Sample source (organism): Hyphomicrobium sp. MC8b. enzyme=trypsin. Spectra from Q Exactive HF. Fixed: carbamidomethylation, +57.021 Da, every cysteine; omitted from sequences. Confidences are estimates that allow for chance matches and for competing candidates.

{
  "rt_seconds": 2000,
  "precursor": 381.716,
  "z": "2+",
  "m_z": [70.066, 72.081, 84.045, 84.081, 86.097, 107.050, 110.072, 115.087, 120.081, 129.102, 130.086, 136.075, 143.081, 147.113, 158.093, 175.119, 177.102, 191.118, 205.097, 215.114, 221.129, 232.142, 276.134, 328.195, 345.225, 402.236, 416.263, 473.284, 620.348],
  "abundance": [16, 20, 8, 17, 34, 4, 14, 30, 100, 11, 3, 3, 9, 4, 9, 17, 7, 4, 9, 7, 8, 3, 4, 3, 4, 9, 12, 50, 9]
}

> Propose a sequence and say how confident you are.
AAFGAIGR
Chance of being right: 99%
Next best: none close

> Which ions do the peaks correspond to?
Imm-L/I 86.097 | a2+ 115.087 | Imm-F 120.081 | b2+ 143.081 | y1-NH3+ 158.093 | y1+ 175.119 | int FG-CO 177.102 | int FG 205.097 | y2-NH3+ 215.114 | y2+ 232.142 | int AFG 276.134 | y3-NH3+ 328.195 | y3+ 345.225 | y4+ 416.263 | y5+ 473.284 | y6+ 620.348

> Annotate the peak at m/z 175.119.
The ion observed at m/z 175.119 is y1+. It represents the last residue (R), charge 1+.

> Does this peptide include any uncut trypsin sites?
No, none.